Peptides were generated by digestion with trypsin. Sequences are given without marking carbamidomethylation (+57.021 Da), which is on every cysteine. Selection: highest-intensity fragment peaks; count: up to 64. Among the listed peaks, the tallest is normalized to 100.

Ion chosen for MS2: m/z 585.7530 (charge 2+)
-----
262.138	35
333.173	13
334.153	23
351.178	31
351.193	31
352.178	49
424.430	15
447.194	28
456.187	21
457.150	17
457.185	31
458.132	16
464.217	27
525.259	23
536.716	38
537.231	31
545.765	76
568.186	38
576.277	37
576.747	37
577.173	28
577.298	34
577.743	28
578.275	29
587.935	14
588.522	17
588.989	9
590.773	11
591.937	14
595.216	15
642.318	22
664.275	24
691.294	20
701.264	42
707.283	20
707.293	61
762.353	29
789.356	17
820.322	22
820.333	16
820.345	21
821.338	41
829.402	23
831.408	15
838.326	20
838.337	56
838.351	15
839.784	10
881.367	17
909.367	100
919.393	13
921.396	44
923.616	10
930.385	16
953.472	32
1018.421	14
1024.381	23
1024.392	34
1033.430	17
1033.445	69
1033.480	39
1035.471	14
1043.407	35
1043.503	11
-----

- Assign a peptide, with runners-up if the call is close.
  HNVY[+79.9663]IMADK
ID confidence: 99%

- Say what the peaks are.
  [(262.138, "y2"), (333.173, "y3"), (334.153, "b3-NH3"), (351.178, "b3"), (447.194, "y4-NH3"), (456.187, "internal-VY[+79.9663]I"), (457.150, "internal-NVY[+79.9663]"), (464.217, "y4"), (576.747, "precursor-H2O 2+"), (577.173, "b4-NH3"), (577.298, "y5"), (707.293, "b5"), (820.322, "b6-H2O"), (820.333, "y6"), (838.337, "b6"), (881.367, "a7"), (909.367, "b7"), (919.393, "y7"), (1024.392, "b8"), (1033.445, "y8")]

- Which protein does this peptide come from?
  Green fluorescent protein (GFP, P42212, Aequorea victoria), residues 148 to 156.

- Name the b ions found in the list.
  b3, b5, b6, b7 and b8.